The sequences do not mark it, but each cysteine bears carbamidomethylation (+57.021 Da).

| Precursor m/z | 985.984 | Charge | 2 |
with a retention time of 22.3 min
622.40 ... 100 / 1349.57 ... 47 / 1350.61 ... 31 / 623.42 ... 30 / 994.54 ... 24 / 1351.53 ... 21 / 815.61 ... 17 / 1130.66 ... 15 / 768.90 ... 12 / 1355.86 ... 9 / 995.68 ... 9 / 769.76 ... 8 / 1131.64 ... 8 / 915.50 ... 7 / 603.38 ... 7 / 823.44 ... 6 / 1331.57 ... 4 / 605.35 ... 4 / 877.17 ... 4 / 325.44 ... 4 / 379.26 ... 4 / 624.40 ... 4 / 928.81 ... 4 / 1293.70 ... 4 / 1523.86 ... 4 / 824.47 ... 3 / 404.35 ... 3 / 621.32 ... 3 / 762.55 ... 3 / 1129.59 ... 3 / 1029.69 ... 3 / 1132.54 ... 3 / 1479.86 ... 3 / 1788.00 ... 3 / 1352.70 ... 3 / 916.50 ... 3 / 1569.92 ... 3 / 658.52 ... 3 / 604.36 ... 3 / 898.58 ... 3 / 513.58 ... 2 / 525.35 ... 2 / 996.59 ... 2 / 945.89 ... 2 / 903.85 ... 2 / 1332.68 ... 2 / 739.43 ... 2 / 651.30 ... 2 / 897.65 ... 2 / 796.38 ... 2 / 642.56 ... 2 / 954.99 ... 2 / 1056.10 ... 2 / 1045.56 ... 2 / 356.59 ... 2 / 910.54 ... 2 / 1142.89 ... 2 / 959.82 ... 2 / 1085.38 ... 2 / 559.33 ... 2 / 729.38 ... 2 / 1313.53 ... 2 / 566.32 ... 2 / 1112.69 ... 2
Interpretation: FATDGEGYK[Label:13C(6)15N(2)]PCDPQVIR[Label:13C(6)15N(4)]
Conf.: 0.99
Formula: C73[13C]12H129N17[15N]6O28S; Monoisotopic mass: 1969.9323 Da; Matched intensity: 60%; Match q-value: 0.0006; Protein match: Spectrin beta chain, non-erythrocytic 1 (Sptbn1, Q62261); Residues: 594-610; Protein's organism: Mus musculus; Observed mass: 1969.953 Da; Order not shown by the fragments: F1-A2, T3-D4, P10-D12, Q14-R17
Fragment matches: 622.40 -> y5 | 1349.57 -> b12 | 623.42 -> y5+i | 994.54 -> y8 | 1130.66 -> y9 | 768.90 -> y13²⁺ | 995.68 -> y8+i | 1131.64 -> y9+i | 603.38 -> b6-H2O | 823.44 -> b8-H2O | 1331.57 -> b12-H2O | 605.35 -> y5-NH3 | 877.17 -> y15²⁺ | 379.26 -> y3-H2O | 1293.70 -> y10 | 824.47 -> b8-H2O+i | 621.32 -> b6 | 1479.86 -> y12 | 525.35 -> y4 | 1112.69 -> y9-H2O

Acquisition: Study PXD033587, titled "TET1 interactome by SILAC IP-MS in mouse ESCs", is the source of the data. The sample was obtained from Mus musculus. Recorded for this sample: material: embryonic stem cells; silac mix: empty vector IP (light) vs Tet1 FLAG IP (heavy). Digested with trypsin. Instrument and fragmentation method: LTQ Orbitrap Velos, CID. Low-resolution MS/MS; allow 0.5 m/z on fragment masses.